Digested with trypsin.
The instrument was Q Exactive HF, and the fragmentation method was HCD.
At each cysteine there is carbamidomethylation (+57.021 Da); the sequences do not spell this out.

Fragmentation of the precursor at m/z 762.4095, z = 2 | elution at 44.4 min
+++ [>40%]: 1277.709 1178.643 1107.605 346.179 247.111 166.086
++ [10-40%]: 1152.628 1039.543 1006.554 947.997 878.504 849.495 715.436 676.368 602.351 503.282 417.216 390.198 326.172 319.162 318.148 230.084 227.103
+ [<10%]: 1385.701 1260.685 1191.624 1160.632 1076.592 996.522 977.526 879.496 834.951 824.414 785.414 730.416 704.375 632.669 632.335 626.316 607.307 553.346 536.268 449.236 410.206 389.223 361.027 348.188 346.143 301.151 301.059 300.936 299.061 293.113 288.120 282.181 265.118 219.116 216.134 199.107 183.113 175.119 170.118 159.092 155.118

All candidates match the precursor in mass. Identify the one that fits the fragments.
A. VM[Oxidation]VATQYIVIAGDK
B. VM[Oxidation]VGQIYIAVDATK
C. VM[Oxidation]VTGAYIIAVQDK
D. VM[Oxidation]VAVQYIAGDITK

A: VM[Oxidation]VATQYIVIAGDK.

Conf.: almost certain, 99%
Peak labels:
b2-CH4SO 183.113
a2 219.116
b2 247.111
b3-CH4SO 282.181
y3-H2O 301.151
internal M[Oxidation]VA 318.148
y3 319.162
b3 346.179
a4 389.223
y4 390.198
b4 417.216
y5 503.282
y6 602.351
y7 715.436
precursor-CH4SO++ 730.416
y8 878.504
y9 1006.554
y10 1107.605
y11-H2O 1160.632
y11 1178.643
y12-NH3 1260.685
y12 1277.709